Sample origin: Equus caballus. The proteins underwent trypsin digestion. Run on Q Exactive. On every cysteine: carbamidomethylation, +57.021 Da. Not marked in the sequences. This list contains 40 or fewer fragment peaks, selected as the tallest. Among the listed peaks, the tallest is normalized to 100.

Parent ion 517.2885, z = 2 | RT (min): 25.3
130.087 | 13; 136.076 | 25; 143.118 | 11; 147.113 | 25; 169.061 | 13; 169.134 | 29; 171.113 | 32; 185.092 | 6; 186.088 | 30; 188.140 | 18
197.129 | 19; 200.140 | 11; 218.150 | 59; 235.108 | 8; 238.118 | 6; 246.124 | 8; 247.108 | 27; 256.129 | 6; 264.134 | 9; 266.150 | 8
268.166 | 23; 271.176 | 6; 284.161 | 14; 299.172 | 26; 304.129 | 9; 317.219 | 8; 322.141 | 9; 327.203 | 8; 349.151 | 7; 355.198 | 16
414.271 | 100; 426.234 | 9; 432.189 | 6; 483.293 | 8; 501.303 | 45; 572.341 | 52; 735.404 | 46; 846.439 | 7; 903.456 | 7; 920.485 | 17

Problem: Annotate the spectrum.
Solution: 147.11: y1 +K, 218.15: y2 +A, 317.22: y3 +V, 414.27: y4 +P, 501.30: y5 +S, 572.34: y6 +A, 735.40: y7 +Y, 920.49: y9 +GQ, 171.11: b2 +LG, 299.17: b3 +Q, 130.09: y1-NH3, 200.14: y2-H2O, 483.29: y5-H2O, 846.44: y8-NH3, 903.46: y9-NH3, 143.12: a2, 271.18: a3, 169.13: int. PV-CO, 185.09: int. SP, 186.09: int. GQ, 197.13: int. PV, 235.11: int. YA, 238.12: int. ASP-H2O, 256.13: int. ASP, 266.15: int. SPV-H2O, 268.17: int. PVA, 284.16: int. SPV, 304.13: int. YAS-H2O, 322.14: int. YAS, 349.15: int. GQY, 355.20: int. ASPV, 136.08: Imm-Y

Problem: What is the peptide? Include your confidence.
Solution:
* LGQYASPVAK, 99%

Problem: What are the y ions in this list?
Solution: y1, y2, y3, y4, y5, y6, y7 and y9.